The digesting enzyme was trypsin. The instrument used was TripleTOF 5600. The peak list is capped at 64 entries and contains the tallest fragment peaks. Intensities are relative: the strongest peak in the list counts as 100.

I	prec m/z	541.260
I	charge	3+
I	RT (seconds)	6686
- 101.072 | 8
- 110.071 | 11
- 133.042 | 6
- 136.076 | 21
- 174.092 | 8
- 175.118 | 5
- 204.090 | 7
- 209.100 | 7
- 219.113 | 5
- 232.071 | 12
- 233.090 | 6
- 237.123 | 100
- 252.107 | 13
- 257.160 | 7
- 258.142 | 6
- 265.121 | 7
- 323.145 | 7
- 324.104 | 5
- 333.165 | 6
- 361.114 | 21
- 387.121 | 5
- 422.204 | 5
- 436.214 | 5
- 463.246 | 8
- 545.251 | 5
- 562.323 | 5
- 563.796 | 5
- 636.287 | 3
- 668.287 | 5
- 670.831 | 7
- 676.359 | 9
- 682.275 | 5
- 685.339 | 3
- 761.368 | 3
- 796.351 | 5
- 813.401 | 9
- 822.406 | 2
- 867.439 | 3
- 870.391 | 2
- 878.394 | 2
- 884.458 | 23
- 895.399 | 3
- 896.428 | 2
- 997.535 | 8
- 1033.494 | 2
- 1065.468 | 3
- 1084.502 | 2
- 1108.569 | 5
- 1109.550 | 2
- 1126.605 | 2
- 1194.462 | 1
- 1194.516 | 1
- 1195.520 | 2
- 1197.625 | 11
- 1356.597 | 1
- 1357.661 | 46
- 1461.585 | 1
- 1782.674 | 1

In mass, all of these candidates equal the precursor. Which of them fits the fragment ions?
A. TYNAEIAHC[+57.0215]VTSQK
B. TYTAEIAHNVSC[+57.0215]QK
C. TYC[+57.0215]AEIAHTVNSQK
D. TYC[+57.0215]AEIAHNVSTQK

Answer: D (TYC[+57.0215]AEIAHNVSTQK).

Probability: 99%
Ion assignments: 101.072 imm(Q); 110.071 imm(H); 133.042 imm(C(cam)); 136.076 imm(Y); 237.123 a2; 252.107 internal HN; 257.160 y2-H2O; 258.142 y2-NH3; 265.121 b2; 323.145 internal AHN; 324.104 internal YC[+57.0215]; 463.246 y4; 562.323 y5; 563.796 y10++; 676.359 y6; 867.439 y8-NH3; 884.458 y8; 997.535 y9; 1108.569 y10-H2O; 1109.550 y10-NH3; 1126.605 y10; 1197.625 y11; 1357.661 y12